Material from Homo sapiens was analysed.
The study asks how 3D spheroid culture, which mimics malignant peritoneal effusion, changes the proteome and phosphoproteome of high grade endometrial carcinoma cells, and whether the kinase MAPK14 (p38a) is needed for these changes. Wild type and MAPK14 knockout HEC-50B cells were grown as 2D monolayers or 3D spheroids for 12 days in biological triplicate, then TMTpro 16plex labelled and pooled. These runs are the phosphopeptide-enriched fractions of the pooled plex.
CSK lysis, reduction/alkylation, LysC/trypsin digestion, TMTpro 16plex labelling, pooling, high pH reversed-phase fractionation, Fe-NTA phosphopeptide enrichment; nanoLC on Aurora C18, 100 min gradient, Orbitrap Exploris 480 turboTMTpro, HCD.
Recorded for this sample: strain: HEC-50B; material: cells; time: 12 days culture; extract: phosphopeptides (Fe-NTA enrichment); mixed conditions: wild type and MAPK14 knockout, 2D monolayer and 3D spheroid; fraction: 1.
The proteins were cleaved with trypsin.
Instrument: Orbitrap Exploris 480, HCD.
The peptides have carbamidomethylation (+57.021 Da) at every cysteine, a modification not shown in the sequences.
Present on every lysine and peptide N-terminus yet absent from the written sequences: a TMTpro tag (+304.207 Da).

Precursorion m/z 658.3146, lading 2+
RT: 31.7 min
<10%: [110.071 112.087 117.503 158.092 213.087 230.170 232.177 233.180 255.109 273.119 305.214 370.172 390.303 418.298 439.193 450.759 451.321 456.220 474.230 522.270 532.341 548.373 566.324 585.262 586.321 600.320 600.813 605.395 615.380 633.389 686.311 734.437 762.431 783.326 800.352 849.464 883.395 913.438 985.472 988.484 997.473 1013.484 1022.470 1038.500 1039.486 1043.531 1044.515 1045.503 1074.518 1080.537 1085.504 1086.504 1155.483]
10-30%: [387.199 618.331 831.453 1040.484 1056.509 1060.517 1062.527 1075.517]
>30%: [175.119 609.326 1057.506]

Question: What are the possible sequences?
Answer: LNTES[Phospho]PDR
Match confidence: 99%

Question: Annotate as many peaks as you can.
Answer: [(112.087, "R-NH3 immonium"), (158.092, "y_1-NH3"), (175.119, "y_1"), (213.087, "internal-PD"), (273.119, "y_2-NH3"), (305.214, "intact tag"), (370.172, "y_3-NH3"), (387.199, "y_3"), (390.303, "a_1"), (418.298, "b_1"), (456.220, "y_4-H3PO4"), (532.341, "b_2"), (585.262, "y_5-H3PO4"), (605.395, "a_3"), (609.326, "precursor-H3PO4^2"), (615.380, "b_3-H2O"), (633.389, "b_3"), (686.311, "y_6-H3PO4"), (734.437, "a_4"), (762.431, "b_4"), (800.352, "y_7-H3PO4"), (831.453, "b_5-H3PO4"), (1043.531, "b_7-H3PO4")]

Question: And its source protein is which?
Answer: Epithelial-stromal interaction protein 1 (EPSTI1, Q96J88), residues 197 to 204.

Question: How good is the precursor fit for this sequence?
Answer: The calculated m/z is 658.3144, so the error is +0.4 ppm.